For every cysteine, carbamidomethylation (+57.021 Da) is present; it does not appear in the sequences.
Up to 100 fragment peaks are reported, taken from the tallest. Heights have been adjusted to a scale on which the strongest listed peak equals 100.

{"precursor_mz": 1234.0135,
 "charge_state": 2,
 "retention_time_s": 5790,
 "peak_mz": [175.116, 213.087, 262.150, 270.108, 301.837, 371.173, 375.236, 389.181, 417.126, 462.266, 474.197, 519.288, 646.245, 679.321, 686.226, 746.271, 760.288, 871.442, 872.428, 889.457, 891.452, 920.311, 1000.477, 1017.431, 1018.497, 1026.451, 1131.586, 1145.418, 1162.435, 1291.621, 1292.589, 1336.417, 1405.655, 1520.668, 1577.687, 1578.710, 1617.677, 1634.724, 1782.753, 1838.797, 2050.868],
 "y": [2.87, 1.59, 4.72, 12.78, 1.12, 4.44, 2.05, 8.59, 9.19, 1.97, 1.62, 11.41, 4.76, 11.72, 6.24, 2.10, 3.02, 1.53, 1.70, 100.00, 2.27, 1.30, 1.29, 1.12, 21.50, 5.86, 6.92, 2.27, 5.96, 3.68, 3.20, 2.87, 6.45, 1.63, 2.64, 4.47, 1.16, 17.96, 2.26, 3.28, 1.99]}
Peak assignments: none made
Sequence: none found
Precursor neutral mass: 2466.012 Da

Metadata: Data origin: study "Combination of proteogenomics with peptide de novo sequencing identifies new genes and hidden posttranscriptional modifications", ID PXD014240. The sample was taken from Sordaria macrospora. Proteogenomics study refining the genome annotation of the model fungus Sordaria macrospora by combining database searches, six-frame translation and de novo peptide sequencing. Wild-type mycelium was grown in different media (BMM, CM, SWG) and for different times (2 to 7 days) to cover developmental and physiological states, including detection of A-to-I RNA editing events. Experimental condition: strain: R19027 (wild type); genotype: wild type; genome: PRJNA391581; material: mycelium; time: 7 days; medium: BMM liquid medium; method: trypsin digestion, pH 8. Cleavage enzyme: trypsin.